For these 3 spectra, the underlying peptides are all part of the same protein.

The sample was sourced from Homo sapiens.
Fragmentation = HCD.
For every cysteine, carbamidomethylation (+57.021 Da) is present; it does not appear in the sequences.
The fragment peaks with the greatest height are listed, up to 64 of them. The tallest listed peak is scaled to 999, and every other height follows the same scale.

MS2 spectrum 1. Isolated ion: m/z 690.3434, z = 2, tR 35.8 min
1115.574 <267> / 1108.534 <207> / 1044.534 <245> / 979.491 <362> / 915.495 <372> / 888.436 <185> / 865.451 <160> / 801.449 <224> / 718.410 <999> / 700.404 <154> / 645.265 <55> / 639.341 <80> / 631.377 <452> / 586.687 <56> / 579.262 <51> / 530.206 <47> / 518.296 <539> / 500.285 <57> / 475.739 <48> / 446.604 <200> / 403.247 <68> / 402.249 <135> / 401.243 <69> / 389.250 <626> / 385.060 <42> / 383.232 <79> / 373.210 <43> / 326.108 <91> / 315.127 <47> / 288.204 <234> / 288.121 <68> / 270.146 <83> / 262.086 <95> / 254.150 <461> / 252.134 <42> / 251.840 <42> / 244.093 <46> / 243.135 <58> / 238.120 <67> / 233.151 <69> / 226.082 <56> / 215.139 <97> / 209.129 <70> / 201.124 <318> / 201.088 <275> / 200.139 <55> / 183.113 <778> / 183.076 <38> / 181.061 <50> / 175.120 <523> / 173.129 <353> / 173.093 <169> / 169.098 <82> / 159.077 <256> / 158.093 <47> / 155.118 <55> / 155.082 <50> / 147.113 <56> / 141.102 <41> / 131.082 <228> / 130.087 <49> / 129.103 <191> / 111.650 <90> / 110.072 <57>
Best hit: ISAENM(+15.99)SLETLR
Chance of being right: 99%
Other contenders: none in contention
Peak identities:
718.41 → y6
183.11 → b2-H2O
389.25 → y3
518.30 → y4
175.12 → y1
254.15 → b3-H2O
631.38 → y5
915.50 → y8-CH4SO
979.49 → y8
173.13 → a2
201.12 → b2
201.09 → internal-AE
1115.57 → y10-CH4SO
159.08 → internal-SA
1044.53 → y9-CH4SO
288.20 → y2
131.08 → internal-SA-CO
801.45 → y7-CH4SO
1108.53 → y9
173.09 → internal-AE-CO
865.45 → y7
700.40 → y6-H2O
215.14 → internal-TL
262.09 → internal-NM(+15.99)
288.12 → internal-SAE
243.14 → internal-LE
500.29 → y4-H2O
226.08 → internal-EN-H2O
645.27 → b6-NH3
158.09 → y1-NH3
244.09 → internal-EN
183.08 → internal-AE-H2O

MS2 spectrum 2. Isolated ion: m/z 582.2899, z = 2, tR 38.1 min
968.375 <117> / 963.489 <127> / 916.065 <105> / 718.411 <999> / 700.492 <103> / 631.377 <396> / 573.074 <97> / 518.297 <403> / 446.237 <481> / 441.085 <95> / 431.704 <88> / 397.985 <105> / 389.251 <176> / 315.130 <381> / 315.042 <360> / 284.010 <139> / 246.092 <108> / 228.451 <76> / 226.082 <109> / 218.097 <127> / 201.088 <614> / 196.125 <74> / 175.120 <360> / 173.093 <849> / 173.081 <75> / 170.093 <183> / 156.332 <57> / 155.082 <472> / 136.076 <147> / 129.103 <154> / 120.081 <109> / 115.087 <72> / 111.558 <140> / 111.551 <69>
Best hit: AENMSLETLR
Chance of being right: 99%
Other contenders: none in contention
Peak identities:
718.41 → y6
173.09 → a2
201.09 → b2
518.30 → y4
631.38 → y5
315.13 → b3
175.12 → y1
389.25 → y3
218.10 → internal-NM-CO
963.49 → y8
246.09 → internal-NM

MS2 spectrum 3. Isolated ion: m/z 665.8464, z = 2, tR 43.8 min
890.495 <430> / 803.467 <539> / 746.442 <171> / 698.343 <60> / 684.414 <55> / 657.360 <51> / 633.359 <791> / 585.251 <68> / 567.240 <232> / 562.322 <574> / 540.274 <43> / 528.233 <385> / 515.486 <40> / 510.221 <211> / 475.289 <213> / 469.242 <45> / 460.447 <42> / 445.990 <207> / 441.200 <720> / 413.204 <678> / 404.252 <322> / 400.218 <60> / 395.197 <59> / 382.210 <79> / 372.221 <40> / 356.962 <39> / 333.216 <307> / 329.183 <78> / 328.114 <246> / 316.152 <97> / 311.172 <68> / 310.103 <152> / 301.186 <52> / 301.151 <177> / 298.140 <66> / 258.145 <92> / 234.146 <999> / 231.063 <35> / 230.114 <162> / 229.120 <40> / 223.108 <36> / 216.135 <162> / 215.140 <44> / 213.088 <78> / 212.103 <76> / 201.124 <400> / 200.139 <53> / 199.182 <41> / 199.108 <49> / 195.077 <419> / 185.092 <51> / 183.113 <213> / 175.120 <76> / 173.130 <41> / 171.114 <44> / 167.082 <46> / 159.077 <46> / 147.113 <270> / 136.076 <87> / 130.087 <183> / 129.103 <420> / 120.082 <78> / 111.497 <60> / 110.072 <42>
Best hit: (-17.03)-QTDLSGLASAAVSK
Chance of being right: 99%
Other contenders: none in contention
Peak identities:
234.15 → y2
633.36 → y7
441.20 → b4
413.20 → a4
562.32 → y6
803.47 → y9
890.50 → y10
129.10 → y1-H2O
195.08 → b2-H2O
201.12 → internal-LS
528.23 → b5
404.25 → y4
333.22 → y3
147.11 → y1
328.11 → b3
567.24 → b6-H2O
183.11 → internal-LS-H2O
475.29 → y5
510.22 → b5-H2O
130.09 → y1-NH3
301.15 → internal-ASAA
746.44 → y8
230.11 → internal-ASA
216.14 → y2-H2O
310.10 → b3-H2O
316.15 → internal-DLS
258.15 → internal-LSG
213.09 → b2
329.18 → internal-SGLA
212.10 → internal-ASA-H2O
585.25 → b6
298.14 → internal-DLS-H2O
698.34 → b7
185.09 → a2
159.08 → internal-AS
171.11 → internal-GL
173.13 → internal-LS-CO
229.12 → internal-DL

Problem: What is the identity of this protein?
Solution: DNA repair protein XRCC4 (XRCC4, Q13426).

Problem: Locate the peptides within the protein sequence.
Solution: QTDLSGLASAAVSK (240-253), ISAENMSLETLR (314-325), AENMSLETLR (316-325).

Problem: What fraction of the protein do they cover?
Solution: Coverage = 26/336 residues = 8%.